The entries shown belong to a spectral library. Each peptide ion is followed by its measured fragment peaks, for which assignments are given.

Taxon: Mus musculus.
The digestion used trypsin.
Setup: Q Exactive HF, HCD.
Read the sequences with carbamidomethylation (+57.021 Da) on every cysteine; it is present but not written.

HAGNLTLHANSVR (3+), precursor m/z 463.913
'120.080','12'
'122.071','2'
'129.102','23'
'130.085','14'
'136.075','8'
'136.086','5'
'138.065','5'
'141.101','4'
'143.118','2'
'147.112','19'
'155.117','2'
'156.076','2'
'158.091','10' y1-NH3
'164.081','5'
'164.118','3'
'166.061','19'
'167.054','16'
'167.092','8'
'169.096','3'
'170.170','2'
'172.070','10'
'173.128','4'
'175.118','34' y1
'178.061','9'
'181.108','31' a2
'185.164','3'
'187.107','3'
'187.143','9'
'195.087','19'
'199.179','11'
'203.119','3'
'209.102','48' b2
'209.138','9'
'223.063','4'
'223.154','10'
'223.523','7'
'223.546','2'
'225.041','4'
'227.040','2'
'234.123','10'
'237.132','2'
'243.107','5' int(AGN)
'249.160','3'
'250.165','10'
'251.148','65'
'252.106','8'
'253.127','3'
'280.102','4'
'280.134','2'
'288.645','3' b6-H2O²⁺
'301.127','16'
'308.169','3'
'333.164','3'
'334.146','3'
'342.018','4'
'342.180','26' y6²⁺
'343.202','2' y3-H2O
'344.193','3' y3-NH3
'347.182','4'
'351.175','4'
'352.195','3' int(TLH)
'359.027','39'
'360.027','100'
'361.024','88'
'361.215','2' y3
'365.191','89'
'379.169','8'
'380.166','18' b4
'381.211','3'
'388.230','2'
'416.258','5'
'430.089','27'
'431.085','36'
'431.222','3'
'436.261','10'
'447.114','2'
'458.234','4' p-NH3³⁺
'459.261','4'
'475.260','24' y4
'482.142','3'
'493.248','17' b5
'529.271','3' y5-NH3
'546.297','66' y5
'576.284','15' b6-H2O
'594.295','10' b6
'622.327','15'
'666.323','3' y6-NH3
'683.356','46' y6
'689.374','5' b7-H2O
'690.357','3' b7-NH3
'691.381','12'
'707.376','13' b7
'720.342','3'
'735.408','12'
'791.393','3'
'796.448','16' y7
'796.589','2'
'797.442','5'
'897.484','11' y8
'1162.880','2'
Estimated probability: 0.99

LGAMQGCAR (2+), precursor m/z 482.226
'120.080','20'
'127.086','15'
'129.102','100'
'130.086','13'
'133.043','4' imm C(cam)
'136.075','12'
'143.118','10' a2
'147.113','15'
'148.085','4'
'148.440','3'
'156.076','3'
'157.095','3'
'157.109','3' y1-H2O
'157.133','61'
'158.092','5' y1-NH3
'169.098','4'
'169.133','4'
'171.076','4'
'171.112','40' b2
'173.128','4'
'175.090','14'
'175.118','58' y1
'185.127','13'
'193.108','54'
'197.128','4'
'198.086','5'
'204.134','4'
'209.138','3'
'216.097','6'
'226.153','3'
'231.147','4'
'241.111','3'
'242.149','27' b3
'244.165','5'
'260.106','3' int(GAM)
'269.105','19'
'271.171','3'
'276.168','5'
'297.191','5'
'304.970','5'
'309.152','12'
'329.092','3'
'334.136','3'
'369.261','4'
'371.237','3'
'375.232','5'
'380.699','12'
'422.238','5'
'443.214','6'
'445.249','11'
'454.348','14'
'463.204','31' y4
'472.287','11'
'476.281','3'
'502.262','4'
'563.311','7'
'568.303','4'
'573.248','3'
'574.299','4'
'576.310','3'
'591.266','42' y5
'599.347','4'
'650.346','27'
'671.326','13'
'672.320','4'
'679.379','4'
'687.373','27'
'696.404','26'
'722.303','19' y6
'743.367','4'
'761.377','12'
'778.402','32'
'793.334','11' y7
'834.445','29'
'850.359','31' y8
Estimated probability: 0.99

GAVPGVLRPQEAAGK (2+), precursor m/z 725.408
'129.066','5' b2
'129.102','33' y1-H2O
'130.086','9' y1-NH3
'136.075','6'
'147.112','24' y1
'152.844','4'
'155.081','17'
'167.092','22'
'172.718','4'
'175.118','8'
'178.061','18'
'183.112','18'
'186.123','19' y2-H2O
'195.087','56'
'204.133','37' y2
'222.638','22'
'228.133','17' b3
'233.127','10'
'244.166','7'
'254.149','8' int(VPG)
'275.171','9' y3
'304.967','9'
'308.170','7'
'341.218','25'
'346.205','5' y4
'352.202','5'
'415.273','5'
'447.232','7'
'474.762','9'
'493.829','5'
'532.265','6'
'548.280','6'
'597.341','6'
'611.845','100' y12²⁺
'649.324','19'
'663.371','8'
'681.388','53'
'691.332','10'
'700.356','8' y7
'790.400','9'
'812.386','18'
'851.437','5'
'877.481','7'
'909.441','51'
'969.539','10' y9
'996.480','20'
'1076.582','8'
'1125.623','19' y11
'1222.684','99' y12
'1246.659','7'
Estimated probability: 0.99